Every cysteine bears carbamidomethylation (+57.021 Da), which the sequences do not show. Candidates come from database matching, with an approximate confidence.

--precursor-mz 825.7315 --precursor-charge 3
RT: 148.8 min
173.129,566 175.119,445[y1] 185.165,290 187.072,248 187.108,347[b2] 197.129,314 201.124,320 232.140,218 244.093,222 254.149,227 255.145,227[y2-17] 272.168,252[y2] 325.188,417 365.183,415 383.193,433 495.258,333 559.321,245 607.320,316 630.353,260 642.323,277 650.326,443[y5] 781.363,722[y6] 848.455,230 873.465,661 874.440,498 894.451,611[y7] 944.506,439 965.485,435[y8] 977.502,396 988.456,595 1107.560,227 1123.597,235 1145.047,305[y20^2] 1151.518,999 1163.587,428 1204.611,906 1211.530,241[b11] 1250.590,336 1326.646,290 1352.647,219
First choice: SVGQYDNRGSFGELALMYNTPR [very likely]
Mods: none
Calculated mass: 2474.1649 Da
Backbone bonds with an ion: 8 of 21
Measured neutral mass: 2474.173 Da

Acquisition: The sample was sourced from Homo sapiens. Conditions of this sample: material: colon mucosa biopsy; clinical group: rheumatoid arthritis, gastrointestinal healthy; method: label-free LC-MS/MS, Q Exactive Plus, positive DDA. Protease: trypsin. Spectra were acquired by HCD fragmentation.